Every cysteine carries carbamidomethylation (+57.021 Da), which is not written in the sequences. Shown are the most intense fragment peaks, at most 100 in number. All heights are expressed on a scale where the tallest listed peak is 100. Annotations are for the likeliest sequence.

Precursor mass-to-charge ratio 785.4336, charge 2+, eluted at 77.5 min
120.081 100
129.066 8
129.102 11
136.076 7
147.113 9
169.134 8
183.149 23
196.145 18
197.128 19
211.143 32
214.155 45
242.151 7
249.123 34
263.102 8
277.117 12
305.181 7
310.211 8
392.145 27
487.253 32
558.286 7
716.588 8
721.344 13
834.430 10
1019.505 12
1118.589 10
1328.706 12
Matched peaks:
- y1, 147.113
- y4, 487.253
- y5, 558.286
- y6, 721.344
- y7, 834.430
- y9, 1019.505
- y10, 1118.589
- y12, 1328.706
- b2, 242.151
- y1-H2O, 129.102
- a2, 214.155
- internal PLV, 310.211
- Y immonium, 136.076
Matches: {"QIPLVNAIYAPNEK": 0.99}
Modifications: none
Calculated mass: 1568.8562 Da
Precursor mass error: -2.3 ppm
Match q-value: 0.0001
Source protein: Citrate lyase subunit beta (citE, A0AAX1K3W3)
Order not fixed by the main ion series: Q1-I2, P3-L4, N6-A7, P11-E13

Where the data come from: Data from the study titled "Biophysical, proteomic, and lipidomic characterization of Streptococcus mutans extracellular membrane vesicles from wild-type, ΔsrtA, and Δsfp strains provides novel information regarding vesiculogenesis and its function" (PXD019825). The origin of the sample is Streptococcus mutans serotype C. Sample conditions: material: cytoplasmic membrane; medium: Terleckyj defined medium; genotype: sfp deletion. Digestion: trypsin. Recorded on Q Exactive HF.